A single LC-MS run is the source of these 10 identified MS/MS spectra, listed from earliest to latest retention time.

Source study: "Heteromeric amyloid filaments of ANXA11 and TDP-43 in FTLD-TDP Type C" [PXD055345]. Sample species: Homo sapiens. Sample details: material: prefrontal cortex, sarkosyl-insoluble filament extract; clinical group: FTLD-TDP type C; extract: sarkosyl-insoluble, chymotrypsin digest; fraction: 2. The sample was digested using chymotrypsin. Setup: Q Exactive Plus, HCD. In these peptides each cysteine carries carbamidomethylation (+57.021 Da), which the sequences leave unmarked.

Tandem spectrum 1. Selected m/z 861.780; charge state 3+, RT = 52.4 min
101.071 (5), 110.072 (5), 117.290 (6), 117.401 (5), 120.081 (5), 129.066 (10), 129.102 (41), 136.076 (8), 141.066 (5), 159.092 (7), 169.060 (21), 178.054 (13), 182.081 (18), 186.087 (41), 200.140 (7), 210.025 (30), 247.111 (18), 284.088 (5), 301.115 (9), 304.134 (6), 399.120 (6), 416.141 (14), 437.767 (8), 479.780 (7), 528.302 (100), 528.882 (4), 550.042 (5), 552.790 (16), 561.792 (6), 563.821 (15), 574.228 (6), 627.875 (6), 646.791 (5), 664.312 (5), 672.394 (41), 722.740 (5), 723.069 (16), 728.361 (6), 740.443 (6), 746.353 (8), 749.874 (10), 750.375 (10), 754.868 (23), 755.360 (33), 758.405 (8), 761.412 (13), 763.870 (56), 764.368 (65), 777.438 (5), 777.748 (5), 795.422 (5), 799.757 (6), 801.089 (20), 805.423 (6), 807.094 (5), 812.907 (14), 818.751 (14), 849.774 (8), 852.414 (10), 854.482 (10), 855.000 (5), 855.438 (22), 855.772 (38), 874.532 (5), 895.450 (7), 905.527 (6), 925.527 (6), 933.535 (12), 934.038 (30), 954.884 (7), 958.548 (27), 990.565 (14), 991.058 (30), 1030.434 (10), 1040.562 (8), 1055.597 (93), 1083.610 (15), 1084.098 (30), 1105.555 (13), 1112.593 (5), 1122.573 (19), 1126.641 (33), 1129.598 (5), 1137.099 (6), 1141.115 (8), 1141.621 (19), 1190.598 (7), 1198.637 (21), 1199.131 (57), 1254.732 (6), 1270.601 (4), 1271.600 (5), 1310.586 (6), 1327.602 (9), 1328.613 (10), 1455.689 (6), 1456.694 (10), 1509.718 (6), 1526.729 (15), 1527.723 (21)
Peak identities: imm. Q = 101.071, internal GA = 129.066, imm. Y = 136.076, imm. W = 159.092, b2-NH3 = 169.060, y1 = 182.081, b2 = 186.087, internal KA = 200.140, b3-NH3 = 284.088, b3 = 301.115, b4-NH3 = 399.120, b4 = 416.141, y9(2+) = 479.780, y10(2+) = 528.302, y11(2+) = 563.821, y12(2+) = 627.875, b12(2+) = 664.312, b13(2+) = 728.361, b14-H2O(2+) = 754.868, b14-NH3(2+) = 755.360, b14(2+) = 763.870, b14(2+) iso1 = 764.368, b16-NH3(2+) = 852.414, p-NH3(3+) = 855.438, p-NH3(3+) iso1 = 855.772, y18(2+) = 933.535, y18(2+) iso1 = 934.038, y9 = 958.548, y19(2+) = 990.565, y19(2+) iso1 = 991.058, b9 = 1030.434, y10 = 1055.597, y20(2+) = 1083.610, y11 = 1126.641, y21(2+) = 1141.115, y21(2+) iso1 = 1141.621, y22(2+) = 1198.637, y22(2+) iso1 = 1199.131, y12 = 1254.732, b12-NH3 = 1310.586, b12 = 1327.602, b12 iso1 = 1328.613, b13 = 1455.689, b13 iso1 = 1456.694, b14-NH3 = 1509.718, b14 = 1526.729, b14 iso1 = 1527.723
Best hit: GQDDWNGTRPSLKAPPARPVKGAY isolated at M+2
Est. probability: 90%
Runners-up: none
Calculated monoisotopic mass: 2580.3197 Da
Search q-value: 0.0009
Protein's organism: Homo sapiens
Order not shown by the fragments: G1-Q2, G7-R9, P10-L12, P16-A23

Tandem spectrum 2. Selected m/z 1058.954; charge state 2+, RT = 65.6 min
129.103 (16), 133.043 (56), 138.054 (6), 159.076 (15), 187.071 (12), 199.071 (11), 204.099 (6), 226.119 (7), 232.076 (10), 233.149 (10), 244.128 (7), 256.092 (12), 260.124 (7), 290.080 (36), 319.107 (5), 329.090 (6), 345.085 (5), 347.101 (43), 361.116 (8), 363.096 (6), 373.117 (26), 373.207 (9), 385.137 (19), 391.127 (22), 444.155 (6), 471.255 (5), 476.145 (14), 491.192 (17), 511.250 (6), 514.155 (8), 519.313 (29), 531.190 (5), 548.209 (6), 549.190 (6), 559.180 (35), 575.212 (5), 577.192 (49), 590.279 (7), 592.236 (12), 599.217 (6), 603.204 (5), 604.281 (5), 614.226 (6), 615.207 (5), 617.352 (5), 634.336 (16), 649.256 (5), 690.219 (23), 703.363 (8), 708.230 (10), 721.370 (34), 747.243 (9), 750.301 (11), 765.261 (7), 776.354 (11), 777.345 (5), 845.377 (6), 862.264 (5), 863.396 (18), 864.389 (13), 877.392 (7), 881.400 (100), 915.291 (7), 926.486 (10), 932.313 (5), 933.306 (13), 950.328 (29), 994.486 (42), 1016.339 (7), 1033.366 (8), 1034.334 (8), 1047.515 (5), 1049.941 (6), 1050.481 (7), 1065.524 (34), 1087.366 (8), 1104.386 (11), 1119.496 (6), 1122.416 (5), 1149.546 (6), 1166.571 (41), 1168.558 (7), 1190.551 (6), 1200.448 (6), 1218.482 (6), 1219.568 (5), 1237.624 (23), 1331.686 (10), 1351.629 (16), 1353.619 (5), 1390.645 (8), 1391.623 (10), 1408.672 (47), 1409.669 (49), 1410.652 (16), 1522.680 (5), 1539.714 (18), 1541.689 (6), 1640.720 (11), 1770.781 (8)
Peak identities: imm. C(cam) = 133.043, a2 = 159.076, b2 = 187.071, internal AC = 232.076, y2 = 233.149, internal DK = 244.128, internal TGT = 260.124, internal CE = 290.080, a3 = 319.107, b3-H2O = 329.090, internal CSD-H2O = 345.085, b3 = 347.101, internal ACE = 361.116, internal CSD = 363.096, internal CET-H2O = 373.117, y4-H2O = 373.207, internal CET = 391.127, b4 = 476.145, internal CSDK = 491.192, y5 = 519.313, b5-H2O = 559.180, b5 = 577.192, y6 = 634.336, b6-H2O = 690.219, y7-H2O = 703.363, b6 = 708.230, y7 = 721.370, b7-H2O = 747.243, b7 = 765.261, b8-NH3 = 862.264, y8-H2O = 863.396, y8 = 881.400, b9-NH3 = 933.306, b9 = 950.328, y9 = 994.486, b10-H2O = 1033.366, y10-H2O = 1047.515, p-NH3(2+) = 1049.941, y10 = 1065.524, b11 = 1122.416, y11-NH3 = 1149.546, y11 = 1166.571, b12-NH3 = 1218.482, y14 = 1408.672, y14 iso1 = 1409.669, y15-NH3 = 1522.680, y15 = 1539.714
Best hit: DACETMGNATAICSDKTGTL isolated at M+1
Est. probability: 99%
Runners-up: none
Calculated monoisotopic mass: 2114.8919 Da
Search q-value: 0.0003
Order not shown by the fragments: D1-A2, N8-A9, K16-G18, T19-L20

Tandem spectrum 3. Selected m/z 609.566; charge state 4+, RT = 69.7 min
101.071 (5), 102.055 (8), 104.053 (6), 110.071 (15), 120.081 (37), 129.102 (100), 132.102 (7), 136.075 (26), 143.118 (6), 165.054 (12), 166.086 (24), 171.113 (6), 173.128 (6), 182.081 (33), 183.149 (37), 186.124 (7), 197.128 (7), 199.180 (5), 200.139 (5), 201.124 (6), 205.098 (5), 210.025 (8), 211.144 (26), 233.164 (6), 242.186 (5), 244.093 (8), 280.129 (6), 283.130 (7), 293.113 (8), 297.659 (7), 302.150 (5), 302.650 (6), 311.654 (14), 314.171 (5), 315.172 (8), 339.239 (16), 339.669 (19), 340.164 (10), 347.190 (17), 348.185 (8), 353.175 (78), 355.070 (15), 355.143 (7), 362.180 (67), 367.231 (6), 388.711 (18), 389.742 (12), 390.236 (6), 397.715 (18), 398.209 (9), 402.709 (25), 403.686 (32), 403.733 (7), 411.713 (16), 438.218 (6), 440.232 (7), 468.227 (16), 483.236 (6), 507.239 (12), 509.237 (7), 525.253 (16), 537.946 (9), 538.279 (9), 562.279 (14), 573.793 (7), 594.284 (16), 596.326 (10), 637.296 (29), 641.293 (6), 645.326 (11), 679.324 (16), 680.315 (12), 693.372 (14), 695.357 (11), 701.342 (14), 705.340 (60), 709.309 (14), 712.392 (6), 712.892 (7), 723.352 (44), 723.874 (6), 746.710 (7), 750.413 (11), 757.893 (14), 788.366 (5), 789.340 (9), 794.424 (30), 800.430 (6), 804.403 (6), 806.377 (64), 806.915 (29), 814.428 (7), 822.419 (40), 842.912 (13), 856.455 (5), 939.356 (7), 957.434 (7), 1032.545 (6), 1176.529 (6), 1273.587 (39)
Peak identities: imm. E = 102.055, imm. H = 110.071, imm. F = 120.081, y1 = 166.086, internal TV-CO = 173.128, internal PI-CO = 183.149, internal GK = 186.124, internal VP = 197.128, internal TV = 201.124, internal PI = 211.144, internal IK = 242.186, internal EN = 244.093, y2 = 280.129, b6-H2O(2+) = 302.650, b6(2+) = 311.654, internal PIK = 339.239, b7-H2O(2+) = 353.175, internal PPC = 355.143, b7(2+) = 362.180, b8-H2O(2+) = 402.709, y7(2+) = 403.686, b8(2+) = 411.713, b4 = 438.218, internal PPCI = 468.227, internal KPPC = 483.236, b5-H2O = 507.239, b5 = 525.253, y14(3+) = 537.946, y14(3+) iso1 = 538.279, y5 = 594.284, y11(2+) = 637.296, internal PIKPPC = 693.372, a7 = 695.357, y12(2+) = 701.342, b7-H2O = 705.340, y6 = 709.309, b7 = 723.352, b14(2+) = 757.893, y7-H2O = 788.366, y7-NH3 = 789.340, a8 = 794.424, b8-H2O = 804.403, y7 = 806.377, b15(2+) = 814.428, b8 = 822.419, b10 = 1032.545, y10 = 1176.529, y11 = 1273.587
Best hit: HRSGSPTVPIKPPCIPN[+0.9840]GKENF isolated at M+2
Est. probability: 90%
Runners-up: none
Calculated monoisotopic mass: 2432.2271 Da
Protein's organism: Homo sapiens
Order not shown by the fragments: H1-G4, P9-I10, P13-C14, G18-E20

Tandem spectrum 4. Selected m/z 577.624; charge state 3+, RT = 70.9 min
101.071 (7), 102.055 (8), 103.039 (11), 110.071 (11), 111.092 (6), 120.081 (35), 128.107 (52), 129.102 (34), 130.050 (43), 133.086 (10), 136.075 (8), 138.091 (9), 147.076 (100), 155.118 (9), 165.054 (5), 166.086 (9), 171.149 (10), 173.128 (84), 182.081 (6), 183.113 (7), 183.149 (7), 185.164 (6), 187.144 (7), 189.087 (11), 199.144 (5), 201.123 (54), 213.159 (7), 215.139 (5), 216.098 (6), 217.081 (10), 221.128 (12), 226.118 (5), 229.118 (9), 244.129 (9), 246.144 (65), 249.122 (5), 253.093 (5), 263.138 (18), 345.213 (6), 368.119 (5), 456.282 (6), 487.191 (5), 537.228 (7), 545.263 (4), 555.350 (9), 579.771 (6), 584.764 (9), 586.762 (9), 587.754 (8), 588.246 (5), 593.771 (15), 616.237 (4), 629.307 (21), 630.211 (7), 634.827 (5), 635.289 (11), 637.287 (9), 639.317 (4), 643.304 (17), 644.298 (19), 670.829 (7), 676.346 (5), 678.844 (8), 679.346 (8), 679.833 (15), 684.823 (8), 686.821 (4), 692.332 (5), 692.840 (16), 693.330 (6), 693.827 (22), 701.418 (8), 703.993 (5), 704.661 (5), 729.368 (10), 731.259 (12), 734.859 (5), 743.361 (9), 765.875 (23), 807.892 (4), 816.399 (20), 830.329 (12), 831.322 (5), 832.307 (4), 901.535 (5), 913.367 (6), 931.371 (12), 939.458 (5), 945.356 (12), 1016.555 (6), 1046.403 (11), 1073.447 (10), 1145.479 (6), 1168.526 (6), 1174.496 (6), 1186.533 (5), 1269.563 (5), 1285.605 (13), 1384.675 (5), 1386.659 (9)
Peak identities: imm. Q = 101.071, imm. H = 110.071, imm. F = 120.081, y1-NH3 = 130.050, y1 = 147.076, internal VV-CO = 171.149, a2 = 173.128, b2-H2O = 183.113, internal IV-CO = 185.164, internal DT-CO = 189.087, internal VV = 199.144, b2 = 201.123, internal IV = 213.159, internal DT = 217.081, internal TF-CO = 221.128, y2-NH3 = 229.118, internal DK = 244.129, y2 = 246.144, internal TF = 249.122, internal DH = 253.093, y3 = 345.213, internal DDH = 368.119, internal VDKI = 456.282, y11(2+) = 634.827, b11(2+) = 637.287, b12-H2O(2+) = 684.823, b12(2+) = 693.827, y6 = 701.418, b13(2+) = 743.361, y13(2+) = 765.875, y14-NH3(2+) = 807.892, y14(2+) = 816.399, b7 = 830.329, y8 = 901.535, b8-H2O = 913.367, b8 = 931.371, y9 = 1016.555, b10 = 1145.479, b12 = 1386.659
Best hit: VTFDDHDTVDKIVVQ
Est. probability: 99%
Runners-up: none
Calculated monoisotopic mass: 1729.8523 Da
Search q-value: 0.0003
Protein's organism: Homo sapiens
Cleavage: one end was not made by the enzyme
Order not shown by the fragments: F3-D4, D5-H6

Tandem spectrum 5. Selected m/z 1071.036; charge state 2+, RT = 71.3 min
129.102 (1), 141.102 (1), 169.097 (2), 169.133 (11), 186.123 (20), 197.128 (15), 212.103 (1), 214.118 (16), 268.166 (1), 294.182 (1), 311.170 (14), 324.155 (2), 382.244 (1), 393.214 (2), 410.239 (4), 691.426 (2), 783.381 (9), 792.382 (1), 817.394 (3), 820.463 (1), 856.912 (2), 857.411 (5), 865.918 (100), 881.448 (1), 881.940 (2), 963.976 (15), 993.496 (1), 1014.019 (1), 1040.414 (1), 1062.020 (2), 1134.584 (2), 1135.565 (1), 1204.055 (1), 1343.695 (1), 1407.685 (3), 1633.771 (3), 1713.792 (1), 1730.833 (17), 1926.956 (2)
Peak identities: internal VP-CO = 169.133, a2 = 186.123, internal VP = 197.128, b2 = 214.118, y2 = 294.182, b3 = 311.170, internal PPE = 324.155, a4 = 382.244, b4-NH3 = 393.214, b4 = 410.239, y5 = 691.426, y14(2+) = 817.394, y6 = 820.463, y15-H2O(2+) = 856.912, y15-NH3(2+) = 857.411, y15(2+) = 865.918, y17(2+) = 963.976, p-NH3(2+) = 1062.020, y9 = 1134.584, y12 = 1407.685, y14 = 1633.771, y15-NH3 = 1713.792, y15 = 1730.833, y17 = 1926.956
Best hit: NVPVPPEGSEANEELRQKF isolated at M+1
Est. probability: 99%
Runners-up: none
Calculated monoisotopic mass: 2139.0596 Da
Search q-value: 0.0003
Protein's organism: Homo sapiens
Order not shown by the fragments: N1-V2, P6-E7, G8-E10, A11-E13, L15-Q17, K18-F19

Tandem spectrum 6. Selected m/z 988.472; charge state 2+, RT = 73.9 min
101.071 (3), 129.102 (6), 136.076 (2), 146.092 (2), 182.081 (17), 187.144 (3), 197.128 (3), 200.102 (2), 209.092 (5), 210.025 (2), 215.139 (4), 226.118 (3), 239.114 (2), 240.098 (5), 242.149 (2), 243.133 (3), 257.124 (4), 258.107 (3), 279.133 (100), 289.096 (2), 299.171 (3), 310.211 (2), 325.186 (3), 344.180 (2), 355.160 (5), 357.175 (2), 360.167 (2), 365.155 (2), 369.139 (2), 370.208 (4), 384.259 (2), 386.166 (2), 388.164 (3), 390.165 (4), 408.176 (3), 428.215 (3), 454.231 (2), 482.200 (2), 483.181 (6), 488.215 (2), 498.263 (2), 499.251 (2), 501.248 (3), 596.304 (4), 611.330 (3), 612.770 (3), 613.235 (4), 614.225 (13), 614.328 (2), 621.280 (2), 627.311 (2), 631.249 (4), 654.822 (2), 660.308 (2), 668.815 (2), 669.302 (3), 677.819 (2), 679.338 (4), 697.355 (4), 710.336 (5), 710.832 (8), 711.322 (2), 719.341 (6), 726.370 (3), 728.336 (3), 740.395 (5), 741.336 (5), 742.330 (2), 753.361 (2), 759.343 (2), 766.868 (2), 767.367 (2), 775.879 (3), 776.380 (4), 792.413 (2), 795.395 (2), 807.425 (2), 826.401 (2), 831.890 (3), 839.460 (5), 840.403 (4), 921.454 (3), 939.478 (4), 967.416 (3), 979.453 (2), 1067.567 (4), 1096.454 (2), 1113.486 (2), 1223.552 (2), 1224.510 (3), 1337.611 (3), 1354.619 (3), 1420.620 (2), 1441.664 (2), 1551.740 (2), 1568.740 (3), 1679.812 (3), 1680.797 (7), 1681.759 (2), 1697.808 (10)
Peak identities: a1 = 101.071, imm. Y = 136.076, y1 = 182.081, internal LT-CO = 187.144, internal LT-H2O = 197.128, internal LT = 215.139, internal PQ = 226.118, b2-H2O = 239.114, b2-NH3 = 240.098, internal QL = 242.149, internal LE = 243.133, b2 = 257.124, internal QE = 258.107, y2 = 279.133, internal TLE = 344.180, internal PQE = 355.160, b3-NH3 = 369.139, b3 = 386.166, y3-H2O = 390.165, y3 = 408.176, b4-H2O = 482.200, b4-NH3 = 483.181, internal QEQL = 499.251, internal PQEQL = 596.304, b10-NH3(2+) = 612.770, b5-H2O = 613.235, b5-NH3 = 614.225, b10(2+) = 621.280, b5 = 631.249, b11-H2O(2+) = 668.815, b11-NH3(2+) = 669.302, b11(2+) = 677.819, b12-H2O(2+) = 719.341, b12(2+) = 728.336, b6-H2O = 741.336, b6 = 759.343, b13-H2O(2+) = 775.879, b13-NH3(2+) = 776.380, b14-H2O(2+) = 840.403, b8-NH3 = 967.416, p-H2O(2+) = 979.453, b9-NH3 = 1096.454, b9 = 1113.486, b10-H2O = 1223.552, b10-NH3 = 1224.510, b11-NH3 = 1337.611, b11 = 1354.619, b13-NH3 = 1551.740, b14-H2O = 1679.812, b14-NH3 = 1680.797, b14 = 1697.808
Best hit: QQENMKPQEQLTLEPY
Est. probability: 99%
Runners-up: none
Calculated monoisotopic mass: 1974.9357 Da
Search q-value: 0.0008
Protein's organism: Homo sapiens
Cleavage: one end was not made by the enzyme
Order not shown by the fragments: N4-M5, P7-E9

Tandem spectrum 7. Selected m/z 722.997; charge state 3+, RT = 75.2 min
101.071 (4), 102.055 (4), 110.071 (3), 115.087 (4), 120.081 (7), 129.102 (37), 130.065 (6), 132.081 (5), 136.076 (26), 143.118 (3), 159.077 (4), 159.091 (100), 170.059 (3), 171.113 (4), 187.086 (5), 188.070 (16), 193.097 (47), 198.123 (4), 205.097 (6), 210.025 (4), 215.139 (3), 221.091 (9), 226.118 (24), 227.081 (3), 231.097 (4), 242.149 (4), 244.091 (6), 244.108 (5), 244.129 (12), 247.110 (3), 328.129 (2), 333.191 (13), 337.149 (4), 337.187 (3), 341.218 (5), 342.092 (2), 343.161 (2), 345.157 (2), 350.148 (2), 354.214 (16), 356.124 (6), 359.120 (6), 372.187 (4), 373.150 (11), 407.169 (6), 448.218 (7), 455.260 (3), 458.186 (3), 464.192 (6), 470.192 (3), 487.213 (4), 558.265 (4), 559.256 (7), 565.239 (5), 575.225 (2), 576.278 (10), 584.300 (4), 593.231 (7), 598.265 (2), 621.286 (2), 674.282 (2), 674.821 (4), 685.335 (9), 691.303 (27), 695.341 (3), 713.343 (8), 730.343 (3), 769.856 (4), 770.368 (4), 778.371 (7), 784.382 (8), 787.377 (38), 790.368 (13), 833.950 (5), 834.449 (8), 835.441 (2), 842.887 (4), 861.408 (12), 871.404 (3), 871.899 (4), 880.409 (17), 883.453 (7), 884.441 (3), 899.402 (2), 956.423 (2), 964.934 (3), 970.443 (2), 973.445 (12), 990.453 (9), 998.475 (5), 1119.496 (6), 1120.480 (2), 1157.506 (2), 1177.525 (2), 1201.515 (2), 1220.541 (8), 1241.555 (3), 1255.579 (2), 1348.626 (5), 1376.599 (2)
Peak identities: imm. Q = 101.071, imm. E = 102.055, imm. Y = 136.076, internal AV-CO = 143.118, imm. W = 159.091, internal AV = 171.113, y1-H2O = 187.086, a2 = 193.097, internal PQ-CO = 198.123, y1 = 205.097, b2 = 221.091, internal PQ = 226.118, internal TE = 231.097, internal DQ = 244.091, internal WG = 244.108, internal DK = 244.129, y2 = 333.191, y5-H2O(2+) = 337.149, internal VDQ = 343.161, internal YW = 350.148, internal PQK = 354.214, internal DQD = 359.120, internal QDK = 372.187, internal WGE = 373.150, b3 = 407.169, y3 = 448.218, internal PQKT = 455.260, internal VDQD = 458.186, b4 = 464.192, y8-NH3(2+) = 487.213, y4-H2O = 558.265, a5 = 565.239, b5-H2O = 575.225, y4 = 576.278, internal PQKTE = 584.300, b5 = 593.231, y5-NH3 = 674.282, y11(2+) = 674.821, y5 = 691.303, internal PQKTEE = 713.343, y12-NH3(2+) = 730.343, y13-H2O(2+) = 778.371, y13(2+) = 787.377, y6 = 790.368, y14-H2O(2+) = 842.887, y7 = 861.408, y15-H2O(2+) = 871.404, y15-NH3(2+) = 871.899, y15(2+) = 880.409, y16-NH3(2+) = 964.934, y16(2+) = 973.445, y8 = 990.453, y9 = 1119.496, y10 = 1220.541, y11 = 1348.626, b12 = 1376.599
Best hit: GYWGEPQKTEEAVDQDKW isolated at M+1
Est. probability: 99%
Runners-up: none
Calculated monoisotopic mass: 2164.9702 Da
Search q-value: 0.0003
Protein's organism: Homo sapiens
Order not shown by the fragments: G1-Y2, P6-Q7

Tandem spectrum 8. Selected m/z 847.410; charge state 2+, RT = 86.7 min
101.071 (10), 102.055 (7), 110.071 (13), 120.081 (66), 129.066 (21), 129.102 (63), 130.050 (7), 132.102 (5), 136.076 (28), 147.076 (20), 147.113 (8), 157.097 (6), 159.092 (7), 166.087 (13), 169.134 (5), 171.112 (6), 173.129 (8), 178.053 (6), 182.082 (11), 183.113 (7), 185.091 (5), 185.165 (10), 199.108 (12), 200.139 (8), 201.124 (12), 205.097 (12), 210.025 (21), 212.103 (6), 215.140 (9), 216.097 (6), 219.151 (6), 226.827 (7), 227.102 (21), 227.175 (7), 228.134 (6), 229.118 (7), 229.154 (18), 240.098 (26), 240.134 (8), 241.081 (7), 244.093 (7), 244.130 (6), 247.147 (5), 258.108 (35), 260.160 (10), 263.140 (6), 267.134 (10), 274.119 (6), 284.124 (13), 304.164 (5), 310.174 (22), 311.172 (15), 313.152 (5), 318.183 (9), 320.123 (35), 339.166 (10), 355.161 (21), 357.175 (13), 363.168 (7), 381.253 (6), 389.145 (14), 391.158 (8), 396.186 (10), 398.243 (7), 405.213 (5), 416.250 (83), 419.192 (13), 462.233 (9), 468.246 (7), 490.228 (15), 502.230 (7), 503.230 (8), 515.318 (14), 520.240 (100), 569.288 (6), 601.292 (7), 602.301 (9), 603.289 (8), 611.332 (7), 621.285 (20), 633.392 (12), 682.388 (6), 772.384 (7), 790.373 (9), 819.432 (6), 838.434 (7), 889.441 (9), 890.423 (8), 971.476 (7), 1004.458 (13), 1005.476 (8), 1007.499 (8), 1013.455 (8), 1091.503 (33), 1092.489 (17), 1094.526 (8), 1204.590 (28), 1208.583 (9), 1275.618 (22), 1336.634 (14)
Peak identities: imm. F = 120.081, y1-H2O = 129.102, y1 = 147.113, y2-H2O = 200.139, y2-NH3 = 201.124, internal FVA = 318.183, b3 = 320.123, y4-H2O = 398.243, y4 = 416.250, b4 = 419.192, a5 = 462.233, b5 = 490.228, y5 = 515.318, y7 = 790.373, y8 = 889.441, y9 = 1004.458, y10 = 1091.503, y11 = 1204.590, y12 = 1275.618
Best hit: GDFVALSDVCDVPTAK
Est. probability: 99%
Runners-up: none
Calculated monoisotopic mass: 1692.8029 Da
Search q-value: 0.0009
Protein's organism: Homo sapiens
Cleavage: one end was not made by the enzyme
Order not shown by the fragments: G1-F3, C10-D11, P13-A15

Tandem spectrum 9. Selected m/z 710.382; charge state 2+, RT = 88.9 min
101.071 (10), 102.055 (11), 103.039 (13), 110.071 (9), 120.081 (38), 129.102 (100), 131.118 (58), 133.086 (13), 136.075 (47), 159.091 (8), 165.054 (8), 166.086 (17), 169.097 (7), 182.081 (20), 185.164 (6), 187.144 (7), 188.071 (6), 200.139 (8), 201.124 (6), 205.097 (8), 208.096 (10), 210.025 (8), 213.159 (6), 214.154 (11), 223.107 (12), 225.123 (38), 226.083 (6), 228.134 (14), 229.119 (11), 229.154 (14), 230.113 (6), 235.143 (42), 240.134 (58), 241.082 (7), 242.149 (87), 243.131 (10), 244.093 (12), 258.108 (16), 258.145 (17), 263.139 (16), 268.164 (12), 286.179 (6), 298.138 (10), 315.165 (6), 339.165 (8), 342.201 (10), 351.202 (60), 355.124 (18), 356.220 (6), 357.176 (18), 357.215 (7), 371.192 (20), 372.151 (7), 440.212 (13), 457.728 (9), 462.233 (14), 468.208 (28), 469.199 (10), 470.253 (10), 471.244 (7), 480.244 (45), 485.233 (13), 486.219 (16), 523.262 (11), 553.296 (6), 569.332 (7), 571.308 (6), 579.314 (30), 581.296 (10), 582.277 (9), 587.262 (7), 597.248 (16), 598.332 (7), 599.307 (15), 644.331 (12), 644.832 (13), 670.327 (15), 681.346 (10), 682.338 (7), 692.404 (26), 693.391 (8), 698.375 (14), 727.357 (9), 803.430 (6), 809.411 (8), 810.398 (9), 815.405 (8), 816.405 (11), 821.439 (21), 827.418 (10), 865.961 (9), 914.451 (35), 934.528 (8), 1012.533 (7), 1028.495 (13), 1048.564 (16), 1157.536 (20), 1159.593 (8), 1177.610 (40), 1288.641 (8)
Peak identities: imm. Q = 101.071, imm. E = 102.055, imm. F = 120.081, y1 = 166.086, y2-H2O = 205.097, a2 = 214.154, y2 = 223.107, b2-NH3 = 225.123, b2 = 242.149, internal EKG = 315.165, internal ENL-H2O = 339.165, internal ELV = 342.201, y3 = 351.202, internal LEL = 356.220, internal ENL = 357.176, internal VEK = 357.215, b3 = 371.192, internal QEN = 372.151, y4-H2O = 462.233, b4-NH3 = 468.208, internal ELVE = 471.244, y4 = 480.244, b4 = 485.233, internal ENLE = 486.219, y5 = 579.314, b5-NH3 = 581.296, y11-H2O(2+) = 644.331, y11-H2O(2+) iso1 = 644.832, y6 = 692.404, b6 = 727.357, y7-H2O = 803.430, y7 = 821.439, y8 = 934.528, y9 = 1048.564, y10-H2O = 1159.593, y10 = 1177.610, y11-NH3 = 1288.641
Best hit: IQENLELVEKGF isolated at M+1
Est. probability: 99%
Runners-up: none
Calculated monoisotopic mass: 1417.7453 Da
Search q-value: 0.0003
Protein's organism: Homo sapiens
Order not shown by the fragments: I1-Q2

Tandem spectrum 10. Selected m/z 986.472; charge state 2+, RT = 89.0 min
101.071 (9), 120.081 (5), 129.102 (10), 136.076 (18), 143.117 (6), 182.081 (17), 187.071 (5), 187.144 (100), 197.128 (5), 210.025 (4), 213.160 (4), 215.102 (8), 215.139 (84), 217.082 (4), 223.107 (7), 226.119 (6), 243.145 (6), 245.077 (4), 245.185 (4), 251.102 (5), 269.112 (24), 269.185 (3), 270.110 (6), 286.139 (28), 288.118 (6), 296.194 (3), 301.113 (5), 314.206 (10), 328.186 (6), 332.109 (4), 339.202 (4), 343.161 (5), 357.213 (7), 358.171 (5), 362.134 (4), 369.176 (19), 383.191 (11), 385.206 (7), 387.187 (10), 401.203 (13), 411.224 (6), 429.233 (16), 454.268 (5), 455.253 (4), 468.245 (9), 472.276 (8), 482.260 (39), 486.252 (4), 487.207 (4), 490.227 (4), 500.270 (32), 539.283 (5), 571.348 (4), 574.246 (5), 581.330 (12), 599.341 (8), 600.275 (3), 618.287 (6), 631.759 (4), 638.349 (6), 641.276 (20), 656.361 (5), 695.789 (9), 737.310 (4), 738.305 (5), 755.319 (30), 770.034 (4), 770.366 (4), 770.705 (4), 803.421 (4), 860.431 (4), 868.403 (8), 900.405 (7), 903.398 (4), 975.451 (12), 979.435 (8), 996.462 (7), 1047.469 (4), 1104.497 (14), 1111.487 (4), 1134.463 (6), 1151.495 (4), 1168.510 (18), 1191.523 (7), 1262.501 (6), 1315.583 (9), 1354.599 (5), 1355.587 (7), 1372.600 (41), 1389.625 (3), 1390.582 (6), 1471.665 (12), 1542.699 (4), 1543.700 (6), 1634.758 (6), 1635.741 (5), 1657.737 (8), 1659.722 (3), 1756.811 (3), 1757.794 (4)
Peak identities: imm. Q = 101.071, imm. F = 120.081, imm. Y = 136.076, y1 = 182.081, internal DA = 187.071, a2 = 187.144, b2-H2O = 197.128, internal IV = 213.160, internal VD = 215.102, b2 = 215.139, internal ES = 217.082, internal NK = 243.145, internal DE = 245.077, y2-H2O = 251.102, y2 = 269.112, internal VDA = 286.139, b3-H2O = 296.194, internal GDQ = 301.113, b3 = 314.206, internal IVD = 328.186, internal DES = 332.109, internal DAVG = 343.161, internal NKD = 358.171, internal VDAV = 385.206, b4-H2O = 411.224, b4 = 429.233, a5 = 472.276, b5-H2O = 482.260, b5 = 500.270, a6 = 571.348, b6-H2O = 581.330, b6 = 599.341, b7-H2O = 638.349, y5 = 641.276, b7 = 656.361, y6-H2O = 737.310, y6 = 755.319, b8 = 803.421, y7 = 868.403, y8-NH3 = 979.435, y8 = 996.462, y9 = 1111.487, y10 = 1168.510, y11 = 1315.583, y12-H2O = 1354.599, y12 = 1372.600, y13 = 1471.665, y14 = 1542.699, y14 iso1 = 1543.700, y15 = 1657.737, y16 = 1756.811
Best hit: TIVDAVGFGDQINKDESY isolated at M+1
Est. probability: 99%
Runners-up: none
Calculated monoisotopic mass: 1969.9269 Da
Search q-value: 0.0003
Protein's organism: Homo sapiens
Order not shown by the fragments: T1-I2, K14-E16